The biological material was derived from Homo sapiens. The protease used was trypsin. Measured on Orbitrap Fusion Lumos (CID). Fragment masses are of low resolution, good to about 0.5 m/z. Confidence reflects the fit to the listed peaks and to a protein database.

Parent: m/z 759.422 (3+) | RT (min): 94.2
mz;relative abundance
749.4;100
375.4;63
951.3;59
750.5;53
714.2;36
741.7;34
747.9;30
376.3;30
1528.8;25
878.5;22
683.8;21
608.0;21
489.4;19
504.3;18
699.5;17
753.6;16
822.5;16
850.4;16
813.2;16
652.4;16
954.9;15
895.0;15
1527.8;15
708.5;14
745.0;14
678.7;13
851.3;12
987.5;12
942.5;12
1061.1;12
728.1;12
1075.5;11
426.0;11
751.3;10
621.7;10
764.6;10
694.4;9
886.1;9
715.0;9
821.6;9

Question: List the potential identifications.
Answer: VIRPLDQPSSFDATPYIK(tmt)
Confidence: near certain, 99%

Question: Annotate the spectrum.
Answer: y_4++ (375.4); y_1+ (376.3); y_5++ (426.0); y_2+ (489.4); b_9++ (504.3); y_3+ (652.4); b_12++ (678.7); b_6+ (694.4); b_13++ (714.2); y_11++ (728.1); y_4+ (749.4); y_4+ 13C (750.5); parent-H2O+++ (753.6); b_14++ (764.6); b_15++ (813.2); b_7+ (822.5); y_5+ (850.4); b_17++ (951.3); y_15++ (954.9); b_10-H2O+ (1075.5); b_14+ (1527.8)

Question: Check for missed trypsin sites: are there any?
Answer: The peptide contains none.

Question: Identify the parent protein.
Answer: Cullin-associated NEDD8-dissociated protein 1 (CAND1, Q86VP6), residues 549 to 566.

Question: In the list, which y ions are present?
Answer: y1, y2, y3, y4, y5, y11 and y15.

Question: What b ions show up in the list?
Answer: b6, b7, b9, b12, b13, b14, b15 and b17.